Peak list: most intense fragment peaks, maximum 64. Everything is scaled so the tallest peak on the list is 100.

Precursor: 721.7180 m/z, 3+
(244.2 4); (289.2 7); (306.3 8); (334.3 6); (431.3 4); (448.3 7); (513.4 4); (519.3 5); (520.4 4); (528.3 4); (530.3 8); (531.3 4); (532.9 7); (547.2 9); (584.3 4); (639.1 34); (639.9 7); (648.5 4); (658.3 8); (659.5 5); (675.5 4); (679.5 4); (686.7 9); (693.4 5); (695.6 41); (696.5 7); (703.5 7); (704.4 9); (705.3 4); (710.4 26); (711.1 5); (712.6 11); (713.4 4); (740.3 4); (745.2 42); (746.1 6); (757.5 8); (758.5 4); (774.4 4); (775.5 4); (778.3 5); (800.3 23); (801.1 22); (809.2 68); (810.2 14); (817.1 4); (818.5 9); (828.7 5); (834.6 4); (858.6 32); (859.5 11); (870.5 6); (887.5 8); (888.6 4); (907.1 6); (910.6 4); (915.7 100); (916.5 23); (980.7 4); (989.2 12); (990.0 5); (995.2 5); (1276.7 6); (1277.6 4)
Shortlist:
1) WFNVQVLPDMVIHAPTPAK, probability 99%
Modifications: none | Formula: C102H155N25O25S | Monoisotopic mass: 2162.1347 Da | Bond coverage: 11 of 18 | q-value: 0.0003 | Precursor neutral mass: 2162.132 Da | Order taken from the database: P8-D9, M10-V11, I12-H13, P15-K19
Labelled peaks: 915.7 y_17(2+), 809.2 y_15(2+), 745.2 y_14(2+), 695.6 y_13(2+), 639.1 y_12(2+), 858.6 y_16(2+), 800.3 y_15-18(2+) or y_15-17(2+), 989.2 y_18(2+), 547.2 b_4, 704.4 y_7-17, 686.7 y_13-18(2+) or y_13-17(2+), 658.3 b_5-17, 887.5 b_7, 530.3 b_4-17, 448.3 b_3, 532.9 y_10(2+), 703.5 y_7-18, 334.3 b_2, 1276.7 y_12, 870.5 b_7-17, 1277.6 y_12 iso1, 834.6 y_8, 675.5 b_5, 774.4 b_6, 705.3 y_7-17 iso1, 584.3 y_6, 513.4 y_5, 888.6 b_7 iso1

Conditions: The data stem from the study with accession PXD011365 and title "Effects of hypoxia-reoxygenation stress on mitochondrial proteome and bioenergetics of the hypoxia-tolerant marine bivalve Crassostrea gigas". Species sampled: Magallana gigas. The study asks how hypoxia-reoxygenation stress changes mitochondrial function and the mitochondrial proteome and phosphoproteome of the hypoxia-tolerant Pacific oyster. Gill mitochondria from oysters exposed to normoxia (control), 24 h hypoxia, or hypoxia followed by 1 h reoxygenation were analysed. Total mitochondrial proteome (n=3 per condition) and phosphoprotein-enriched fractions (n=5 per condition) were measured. The sample: material: gill mitochondria; extract: phosphoprotein-enriched mitochondrial proteins. Digestion was done with trypsin. Fragmentation by CID. MS2 resolution: low (0.5 m/z tolerance).